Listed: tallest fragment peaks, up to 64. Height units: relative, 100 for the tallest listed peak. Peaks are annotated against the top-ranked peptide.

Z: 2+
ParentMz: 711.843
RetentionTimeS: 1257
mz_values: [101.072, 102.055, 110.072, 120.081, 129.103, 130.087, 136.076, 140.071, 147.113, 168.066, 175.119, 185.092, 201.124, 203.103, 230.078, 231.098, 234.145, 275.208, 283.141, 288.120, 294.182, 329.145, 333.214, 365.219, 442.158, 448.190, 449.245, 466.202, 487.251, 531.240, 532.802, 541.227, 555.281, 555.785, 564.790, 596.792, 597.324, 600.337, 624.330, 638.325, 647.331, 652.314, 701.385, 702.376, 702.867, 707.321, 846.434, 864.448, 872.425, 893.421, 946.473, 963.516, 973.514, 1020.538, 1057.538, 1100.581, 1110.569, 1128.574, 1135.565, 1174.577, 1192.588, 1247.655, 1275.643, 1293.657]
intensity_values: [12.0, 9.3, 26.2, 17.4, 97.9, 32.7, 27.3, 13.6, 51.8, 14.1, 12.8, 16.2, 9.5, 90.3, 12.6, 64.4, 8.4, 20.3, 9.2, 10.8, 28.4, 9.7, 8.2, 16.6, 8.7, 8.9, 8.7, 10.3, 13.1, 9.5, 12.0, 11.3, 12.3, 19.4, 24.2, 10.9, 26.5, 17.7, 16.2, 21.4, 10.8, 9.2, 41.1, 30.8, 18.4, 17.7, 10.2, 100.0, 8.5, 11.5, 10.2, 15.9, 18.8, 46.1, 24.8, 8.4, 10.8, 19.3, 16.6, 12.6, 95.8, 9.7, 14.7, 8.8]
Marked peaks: imm E 102.055 | y1-H2O 129.103 | y1-NH3 130.087 | imm Y 136.076 | y1 147.113 | a2 203.103 | int. GDG 230.078 | b2 231.098 | y2 275.208 | b3 288.120 | int. GDGV 329.145 | b5-H2O 442.158 | y4 487.251 | b6-H2O 541.227 | y11²⁺ 596.792 | y5 600.337 | y12-H2O²⁺ 652.314 | y6 701.385 | y7-H2O 846.434 | y7 864.448 | y8 963.516 | y9 1020.538 | y10 1135.565 | y11-H2O 1174.577 | y11 1192.588
Sequences that fit:
1) TEGDGVYTLN[-17.0265]DKK: 0.75
Precursor neutral mass: 1421.671 Da

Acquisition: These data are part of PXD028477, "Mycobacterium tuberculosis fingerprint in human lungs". Species listed for the study: Homo sapiens and Mycobacterium tuberculosis H37Rv. Sample conditions: material: exhaled breath condensate; extract: total protein, trypsin digest. The digest was prepared with trypsin. The instrument used was Q Exactive HF-X.